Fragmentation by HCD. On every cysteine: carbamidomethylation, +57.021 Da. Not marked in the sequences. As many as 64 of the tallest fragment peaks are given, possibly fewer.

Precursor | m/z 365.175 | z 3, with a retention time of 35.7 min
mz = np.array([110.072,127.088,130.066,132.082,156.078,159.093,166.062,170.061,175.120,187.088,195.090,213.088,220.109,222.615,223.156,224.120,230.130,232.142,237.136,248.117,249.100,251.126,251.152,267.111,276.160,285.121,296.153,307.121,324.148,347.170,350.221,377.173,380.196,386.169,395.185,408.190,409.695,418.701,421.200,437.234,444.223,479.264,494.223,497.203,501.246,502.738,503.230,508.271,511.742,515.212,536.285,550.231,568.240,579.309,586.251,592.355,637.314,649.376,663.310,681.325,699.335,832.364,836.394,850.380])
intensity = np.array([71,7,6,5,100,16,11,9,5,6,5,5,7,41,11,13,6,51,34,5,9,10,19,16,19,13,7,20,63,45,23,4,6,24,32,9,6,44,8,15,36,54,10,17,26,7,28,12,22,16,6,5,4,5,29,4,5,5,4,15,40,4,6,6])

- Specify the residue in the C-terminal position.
  H = histidine.

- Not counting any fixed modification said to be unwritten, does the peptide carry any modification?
  No modifications to list.

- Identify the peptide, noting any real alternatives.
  {"AWHLAETEH": "99%"}

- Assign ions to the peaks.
  156.078	y1
285.121	y2
386.169	y3
515.212	y4
586.251	y5
699.335	y6
836.394	y7
418.701	y7^2
511.742	y8^2
395.185	b3
508.271	b4
579.309	b5
267.111	y2-H2O
497.203	y4-H2O
568.240	y5-H2O
681.325	y6-H2O
409.695	y7-H2O^2
502.738	y8-H2O^2
377.173	b3-H2O
230.130	a2
223.156	HL-CO internal
251.152	HL internal
296.153	WH-CO internal
324.148	WH internal
437.234	WHL internal
110.072	imm. H
159.093	imm. W

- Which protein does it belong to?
  Tumor necrosis factor receptor superfamily member 3 (LTBR, P36941), residues 409 to 417.

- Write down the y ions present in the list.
  y1, y2, y3, y4, y5, y6, y7 and y8.

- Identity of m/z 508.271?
  The peak at m/z 508.271 is assigned to b4, which represents the first 4 residues (AWHL), charge 1+.